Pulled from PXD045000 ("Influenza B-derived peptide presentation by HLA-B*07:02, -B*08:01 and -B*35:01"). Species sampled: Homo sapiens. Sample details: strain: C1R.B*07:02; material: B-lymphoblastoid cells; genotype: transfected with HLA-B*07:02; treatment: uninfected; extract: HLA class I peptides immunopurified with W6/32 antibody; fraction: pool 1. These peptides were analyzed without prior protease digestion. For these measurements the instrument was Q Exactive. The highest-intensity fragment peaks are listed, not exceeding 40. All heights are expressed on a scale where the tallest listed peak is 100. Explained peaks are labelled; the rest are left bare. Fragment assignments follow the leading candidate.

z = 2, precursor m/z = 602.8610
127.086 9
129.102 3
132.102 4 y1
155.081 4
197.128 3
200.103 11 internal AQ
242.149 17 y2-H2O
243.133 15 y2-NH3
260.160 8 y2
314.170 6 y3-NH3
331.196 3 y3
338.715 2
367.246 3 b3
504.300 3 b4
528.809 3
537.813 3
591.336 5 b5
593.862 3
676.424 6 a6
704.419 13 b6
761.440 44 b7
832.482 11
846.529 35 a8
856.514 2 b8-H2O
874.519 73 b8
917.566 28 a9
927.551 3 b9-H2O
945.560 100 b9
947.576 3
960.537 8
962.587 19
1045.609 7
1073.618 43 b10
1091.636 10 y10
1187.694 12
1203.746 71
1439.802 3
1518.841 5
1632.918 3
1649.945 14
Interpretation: LPRHSIGLAQL - 99%
Modifications: none
Monoisotopic mass: 1203.7088 Da
Mass error: -1.1 ppm
Bond coverage: 9 of 10
Organism: Homo sapiens
Neutral mass: 1203.707 Da
Stretches of unproven order: P2-R3